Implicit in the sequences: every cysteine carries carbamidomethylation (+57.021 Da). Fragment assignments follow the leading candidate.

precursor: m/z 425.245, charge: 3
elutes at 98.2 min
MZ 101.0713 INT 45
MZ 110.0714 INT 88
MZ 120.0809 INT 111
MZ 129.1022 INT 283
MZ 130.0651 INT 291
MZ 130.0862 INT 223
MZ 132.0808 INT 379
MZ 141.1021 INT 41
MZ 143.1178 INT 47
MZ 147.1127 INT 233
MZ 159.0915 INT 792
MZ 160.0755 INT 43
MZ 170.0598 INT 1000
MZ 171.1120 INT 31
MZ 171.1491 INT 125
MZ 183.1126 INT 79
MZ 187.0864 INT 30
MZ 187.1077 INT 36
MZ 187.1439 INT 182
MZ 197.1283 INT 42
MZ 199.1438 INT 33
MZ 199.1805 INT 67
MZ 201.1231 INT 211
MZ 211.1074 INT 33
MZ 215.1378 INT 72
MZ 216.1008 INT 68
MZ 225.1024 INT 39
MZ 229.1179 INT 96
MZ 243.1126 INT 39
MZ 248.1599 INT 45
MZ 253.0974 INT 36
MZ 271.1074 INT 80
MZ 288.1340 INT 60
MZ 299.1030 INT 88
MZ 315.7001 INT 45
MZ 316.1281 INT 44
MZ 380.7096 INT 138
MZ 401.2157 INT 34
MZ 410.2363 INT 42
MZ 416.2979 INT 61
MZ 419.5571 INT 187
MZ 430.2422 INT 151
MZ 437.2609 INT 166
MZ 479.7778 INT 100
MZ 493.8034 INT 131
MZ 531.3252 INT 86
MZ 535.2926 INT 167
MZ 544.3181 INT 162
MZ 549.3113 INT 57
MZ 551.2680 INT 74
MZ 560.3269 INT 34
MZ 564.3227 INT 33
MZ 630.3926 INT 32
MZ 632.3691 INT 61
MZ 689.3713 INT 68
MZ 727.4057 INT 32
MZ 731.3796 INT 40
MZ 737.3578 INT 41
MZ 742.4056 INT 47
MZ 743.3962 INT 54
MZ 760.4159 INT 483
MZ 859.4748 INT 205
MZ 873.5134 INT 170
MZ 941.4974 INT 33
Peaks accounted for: 147.1127 y_1 +K, 248.1599 y_2 +T, 632.3691 y_5 +ERV, 873.5134 y_7 +LQ, 437.2609 y_7^2+, 493.8034 y_8^2+ +L, 288.1340 b_2 +WT, 401.2157 b_3 +L, 129.1022 y_1-H2O, 130.0862 y_1-NH3, 743.3962 y_6-NH3, 101.0713 immonium Q, 159.0915 immonium W
Candidate: WTLLQERVTK
Est. probability: 0.99
Other candidates: none found
Elemental formula: C58H96N16O16
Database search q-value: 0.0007
Residues whose order the peaks leave open: W1-T2, L4-Q5, E6-V8

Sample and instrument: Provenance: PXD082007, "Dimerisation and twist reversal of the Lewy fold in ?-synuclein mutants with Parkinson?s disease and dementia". This one is from Homo sapiens. The sample: material: brain; extract: sarkosyl-insoluble fraction; clinical group: Parkinson's disease; method: label-free LC-MS/MS, Q Exactive Plus. Protease used: trypsin. Fragmentation = HCD.